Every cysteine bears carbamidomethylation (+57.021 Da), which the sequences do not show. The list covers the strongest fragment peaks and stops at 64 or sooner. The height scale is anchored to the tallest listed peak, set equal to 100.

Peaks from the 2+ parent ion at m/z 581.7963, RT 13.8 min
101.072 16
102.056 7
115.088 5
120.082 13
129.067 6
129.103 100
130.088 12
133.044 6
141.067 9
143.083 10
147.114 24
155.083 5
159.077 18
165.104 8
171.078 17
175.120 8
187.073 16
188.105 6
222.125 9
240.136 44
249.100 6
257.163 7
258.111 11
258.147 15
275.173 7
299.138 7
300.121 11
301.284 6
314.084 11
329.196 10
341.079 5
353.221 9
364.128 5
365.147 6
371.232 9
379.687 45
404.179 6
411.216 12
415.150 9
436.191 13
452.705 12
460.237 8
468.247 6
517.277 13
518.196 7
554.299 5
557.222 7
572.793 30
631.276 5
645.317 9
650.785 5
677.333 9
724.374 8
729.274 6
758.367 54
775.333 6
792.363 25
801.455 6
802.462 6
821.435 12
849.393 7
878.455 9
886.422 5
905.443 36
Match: EKLDCELQK - confident
Modifications: only the fixed ones
Molecular formula: C48H83N13O18S
Theoretical neutral mass: 1161.5700 Da
Precursor error: +6.9 ppm
Explained intensity: 46%
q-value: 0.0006
Organism: Homo sapiens
Neutral mass: 1161.578 Da
Stretches of unproven order: C5-E6
Annotated peaks: imm(Q) (101.072) | a1 (102.056) | y1-H2O (129.103) | y1-NH3 (130.088) | imm(C(cam)) (133.044) | y1 (147.114) | b2-H2O (240.136) | y2-H2O (257.163) | b2 (258.147) | y2 (275.173) | b3-H2O (353.221) | b3 (371.232) | b4-H2O (468.247) | y8 2+ (517.277) | internal LDCE (518.196) | prec-H2O 2+ (572.793) | y5 (677.333) | b6 (775.333) | y6 (792.363) | y7 (905.443)

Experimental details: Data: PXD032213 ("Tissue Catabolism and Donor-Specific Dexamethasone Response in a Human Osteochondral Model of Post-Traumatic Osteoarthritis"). In terms of species, the sample is from Homo sapiens. Sample conditions: material: explant culture medium; clinical group: normal (Collins grade 0-1); treatment: mechanical injury + TNF-alpha/IL-6/sIL-6R; dose: 60% strain impact; 25 ng/mL TNF-alpha + 50 ng/mL IL-6 + 250 ng/mL sIL-6R; time: pooled medium days 3-21; medium: low-glucose phenol red-free DMEM. For digestion, trypsin was used. Mass spectrometer Q Exactive HF-X, fragmentation HCD.